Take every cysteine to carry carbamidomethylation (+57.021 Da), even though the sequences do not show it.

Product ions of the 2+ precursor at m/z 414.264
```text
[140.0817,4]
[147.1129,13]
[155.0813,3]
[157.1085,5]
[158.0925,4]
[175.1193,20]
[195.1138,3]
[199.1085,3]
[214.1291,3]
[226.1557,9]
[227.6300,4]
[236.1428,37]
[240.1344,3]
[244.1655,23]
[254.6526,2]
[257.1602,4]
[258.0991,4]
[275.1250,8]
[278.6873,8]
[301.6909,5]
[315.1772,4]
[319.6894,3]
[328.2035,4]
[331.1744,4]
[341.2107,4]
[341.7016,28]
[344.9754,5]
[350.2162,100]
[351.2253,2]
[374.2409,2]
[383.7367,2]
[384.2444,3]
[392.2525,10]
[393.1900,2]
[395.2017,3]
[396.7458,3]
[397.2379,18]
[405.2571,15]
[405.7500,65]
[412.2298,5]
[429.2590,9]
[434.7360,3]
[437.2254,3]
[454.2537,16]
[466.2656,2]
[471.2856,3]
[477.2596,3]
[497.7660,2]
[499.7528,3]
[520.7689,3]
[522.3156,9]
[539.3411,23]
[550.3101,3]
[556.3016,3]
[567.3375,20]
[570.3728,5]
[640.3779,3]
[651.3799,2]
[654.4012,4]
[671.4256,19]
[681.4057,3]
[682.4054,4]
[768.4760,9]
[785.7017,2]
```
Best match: RTGRIPK [0.99]
Modified residues: none
Molecular formula: C35H66N14O9
Calculated mass: 826.5137 Da
Observed mass: 826.513 Da
Labelled peaks:
| m/z | ion |
|---|---|
| 147.1129 | y1+ |
| 226.1557 | y2-H2O+ |
| 227.6300 | b4-NH3++ |
| 236.1428 | b4++ |
| 244.1655 | y2+ |
| 315.1772 | b3+ |
| 341.2107 | b6++ |
| 405.2571 | precursor-H2O++ |
| 405.7500 | precursor-NH3++ |
| 454.2537 | b4-NH3+ |
| 567.3375 | b5-NH3+ |
| 570.3728 | y5+ |
| 671.4256 | y6+ |

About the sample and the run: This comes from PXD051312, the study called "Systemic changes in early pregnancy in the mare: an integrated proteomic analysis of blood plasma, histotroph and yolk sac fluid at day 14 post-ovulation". Sample origin: Equus caballus. The study examines systemic proteome changes in early equine pregnancy by comparing blood plasma from pregnant and non-pregnant Thoroughbred mares at day 14 after ovulation. Plasma results were aligned with proteomes of uterine fluid (histotroph) and conceptus yolk sac fluid from 14-day pregnant mares. The digest was prepared with trypsin. The peptide ions were fragmented by HCD.